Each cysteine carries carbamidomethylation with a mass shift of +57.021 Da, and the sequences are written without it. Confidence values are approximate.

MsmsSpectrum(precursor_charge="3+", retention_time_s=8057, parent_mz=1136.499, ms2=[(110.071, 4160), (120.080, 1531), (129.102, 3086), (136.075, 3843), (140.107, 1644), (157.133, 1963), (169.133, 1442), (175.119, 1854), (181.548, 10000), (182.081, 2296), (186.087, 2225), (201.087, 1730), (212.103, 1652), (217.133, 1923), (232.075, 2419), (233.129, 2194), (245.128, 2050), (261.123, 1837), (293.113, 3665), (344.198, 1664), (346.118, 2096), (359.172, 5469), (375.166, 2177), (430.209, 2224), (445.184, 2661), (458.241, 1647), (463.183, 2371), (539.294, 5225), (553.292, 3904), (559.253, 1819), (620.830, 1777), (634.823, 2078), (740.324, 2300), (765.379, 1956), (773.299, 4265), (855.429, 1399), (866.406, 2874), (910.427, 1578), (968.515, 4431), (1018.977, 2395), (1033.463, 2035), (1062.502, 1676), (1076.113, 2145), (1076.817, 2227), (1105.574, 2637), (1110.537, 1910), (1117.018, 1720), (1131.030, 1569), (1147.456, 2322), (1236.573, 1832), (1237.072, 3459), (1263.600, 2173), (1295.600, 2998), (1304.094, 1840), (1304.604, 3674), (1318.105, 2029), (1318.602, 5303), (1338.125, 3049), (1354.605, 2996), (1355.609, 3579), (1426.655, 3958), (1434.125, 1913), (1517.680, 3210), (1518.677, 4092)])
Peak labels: 182.081 [y1 +Y], 773.299 [y6], 1147.456 [y9 +PNY], 855.429 [b8], 968.515 [b9 +L], 1105.574 [b10 +H], 553.292 [b10++], 634.823 [b11++ +Y], 765.379 [b13++ +FN], 866.406 [b15++ +SD], 1018.977 [b18++ +SFA], 1062.502 [b19++ +S], 1131.030 [b20++ +H], 1236.573 [b22++ +PN], 1318.105 [b23++ +Y], 293.113 [y2-H2O], 157.133 [a2], 375.166 [int. PNY], 463.183 [int. PYSD], 110.071 [immonium H], 120.080 [immonium F], 136.075 [immonium Y], 1237.072 [b22++ iso1], 1318.602 [b23++ iso1]
Putative IDs:
- AIDGLDRNLHYFNSDSFASHPNYPYSDEY	0.90
Modifications: none | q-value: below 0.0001 | Protein: Aldo-keto reductase family 1 member C3 (AKR1C3, P42330) | Protein positions: 295-323 | Protein's organism: Homo sapiens | Stretches of unproven order: A1-N8, F12-N13, S14-D15, S16-A18, P21-N22, P24-E28

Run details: Species listed for the study: Escherichia coli and Homo sapiens. Conditions of this sample: strain: A549; material: cells; treatment: 4% formaldehyde fixation; dose: 1 mM labeling reagent; time: 30 min labeling; medium: Ham's F-12K with 10% FBS. The digest was prepared with trypsin. How were the spectra acquired? On Orbitrap Eclipse, using HCD.